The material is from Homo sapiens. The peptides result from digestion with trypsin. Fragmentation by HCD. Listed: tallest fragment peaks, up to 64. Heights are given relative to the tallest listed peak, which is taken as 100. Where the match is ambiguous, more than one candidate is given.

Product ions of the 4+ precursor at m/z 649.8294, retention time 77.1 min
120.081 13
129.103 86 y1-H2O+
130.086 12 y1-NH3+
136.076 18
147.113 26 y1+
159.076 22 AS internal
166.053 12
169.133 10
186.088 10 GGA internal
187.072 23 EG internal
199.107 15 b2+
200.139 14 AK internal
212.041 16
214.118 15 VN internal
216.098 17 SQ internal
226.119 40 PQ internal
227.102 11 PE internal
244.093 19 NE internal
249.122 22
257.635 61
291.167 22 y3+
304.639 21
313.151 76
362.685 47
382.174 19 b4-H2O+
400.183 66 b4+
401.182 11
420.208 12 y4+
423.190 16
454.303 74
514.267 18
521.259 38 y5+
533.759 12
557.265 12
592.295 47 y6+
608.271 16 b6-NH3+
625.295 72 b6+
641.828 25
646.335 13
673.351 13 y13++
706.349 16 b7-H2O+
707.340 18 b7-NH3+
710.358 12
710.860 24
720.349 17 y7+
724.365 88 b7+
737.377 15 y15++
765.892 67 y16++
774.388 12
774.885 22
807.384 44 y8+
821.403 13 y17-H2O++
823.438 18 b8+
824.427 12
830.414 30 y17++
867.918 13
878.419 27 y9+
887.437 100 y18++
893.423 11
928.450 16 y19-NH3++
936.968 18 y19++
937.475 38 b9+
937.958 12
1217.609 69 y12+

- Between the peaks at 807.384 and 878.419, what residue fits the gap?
  The gap amounts to 71.035; the matching residue is alanine (A) at residue mass 71.037.

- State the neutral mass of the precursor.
  2595.288 Da = 4 × (m/z − 1.00728).

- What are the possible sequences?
  PTSNPQVVNEGGAKPELASQATEGSK (almost certain, 99%)

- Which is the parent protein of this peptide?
  THUMP domain-containing protein 1 (THUMPD1, Q9NXG2), residues 321 to 346.

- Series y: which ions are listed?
  y1, y3, y4, y5, y6, y7, y8, y9, y12, y13, y15, y16, y17, y18 and y19.

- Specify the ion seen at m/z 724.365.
  m/z 724.365 = b7+; the first 7 residues (PTSNPQV), charge 1+.

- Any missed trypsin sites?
  No missed sites.